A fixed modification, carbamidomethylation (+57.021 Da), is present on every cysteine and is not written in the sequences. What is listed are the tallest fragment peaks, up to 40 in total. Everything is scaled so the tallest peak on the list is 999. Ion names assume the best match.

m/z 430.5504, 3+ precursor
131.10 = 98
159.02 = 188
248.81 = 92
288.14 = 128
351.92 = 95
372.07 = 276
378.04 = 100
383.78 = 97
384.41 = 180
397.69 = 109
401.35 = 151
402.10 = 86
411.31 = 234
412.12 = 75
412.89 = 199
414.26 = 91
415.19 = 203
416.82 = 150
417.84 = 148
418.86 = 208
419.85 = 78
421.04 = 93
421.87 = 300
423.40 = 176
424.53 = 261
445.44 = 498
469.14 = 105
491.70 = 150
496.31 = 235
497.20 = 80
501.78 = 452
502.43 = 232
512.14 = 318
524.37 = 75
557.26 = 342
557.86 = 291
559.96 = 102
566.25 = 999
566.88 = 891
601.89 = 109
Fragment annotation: 496.31 (y4+); 248.81 (y4++); 416.82 (y7++); 445.44 (y8++); 501.78 (y9++); 566.25 (y10++); 601.89 (y11++); 159.02 (b2+); 288.14 (b3+); 401.35 (b4+); 397.69 (b8++); 131.10 (a2+); 497.20 (y4+ M+1)
What it could be:
1. SAELGHQAPSHR, probability 0.99
PTMs: none
Elemental formula: C53H84N20O18
Monoisotopic mass: 1288.6272 Da
Precursor mass error: +1.6 ppm
Matched intensity: 38%
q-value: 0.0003
Observed mass: 1288.629 Da
Order not shown by the fragments: H6-A8, P9-R12

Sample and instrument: Experimental condition: run type: standard; material: synthetic tryptic peptide pool. Spectra were acquired by CID fragmentation; the instrument was Orbitrap Fusion ETD. Fragments were measured at unit resolution, so match them within 0.5 m/z. These are synthetic peptides, not a digest.